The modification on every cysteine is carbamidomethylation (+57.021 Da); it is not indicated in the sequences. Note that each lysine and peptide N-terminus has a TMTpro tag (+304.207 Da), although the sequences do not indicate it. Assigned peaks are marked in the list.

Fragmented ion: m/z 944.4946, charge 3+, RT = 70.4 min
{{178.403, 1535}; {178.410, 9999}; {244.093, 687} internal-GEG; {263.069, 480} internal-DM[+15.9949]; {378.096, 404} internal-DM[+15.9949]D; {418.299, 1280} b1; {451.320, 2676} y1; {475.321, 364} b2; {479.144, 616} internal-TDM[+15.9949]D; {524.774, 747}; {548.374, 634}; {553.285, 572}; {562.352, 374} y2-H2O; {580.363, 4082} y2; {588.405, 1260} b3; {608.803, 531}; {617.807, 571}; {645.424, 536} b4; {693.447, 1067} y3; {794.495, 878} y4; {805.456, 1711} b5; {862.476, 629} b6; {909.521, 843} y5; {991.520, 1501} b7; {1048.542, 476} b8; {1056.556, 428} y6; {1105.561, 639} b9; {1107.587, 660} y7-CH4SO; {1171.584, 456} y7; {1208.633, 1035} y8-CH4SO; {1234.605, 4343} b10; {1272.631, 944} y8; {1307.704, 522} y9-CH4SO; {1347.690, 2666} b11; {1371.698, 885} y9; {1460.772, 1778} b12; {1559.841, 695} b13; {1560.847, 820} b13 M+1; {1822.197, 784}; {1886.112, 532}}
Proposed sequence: IGLGCGEGGEIIVTDM[+15.9949]DTIEK
Reliability: firm, 99%
Calculated monoisotopic mass: 2830.4589 Da
Intensity explained: 69%
Cleavages seen: 20 of 20
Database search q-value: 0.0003
Cleavage: one end was not made by the enzyme
Stretches of unproven order: none

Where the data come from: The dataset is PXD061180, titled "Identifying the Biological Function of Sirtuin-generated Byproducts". The sample is from Homo sapiens. Experimental condition: strain: HCT116; material: cell lysate; extract: soluble fraction after 48-58 °C heat gradient; multiplexed treatments: water control, O-acetyl-ADP-ribose, ADP-ribose, nicotinamide, NAD, AMP (1 mM each). Cleavage enzyme: trypsin. Peptides were fragmented with HCD and the spectra were recorded on Orbitrap Fusion Lumos.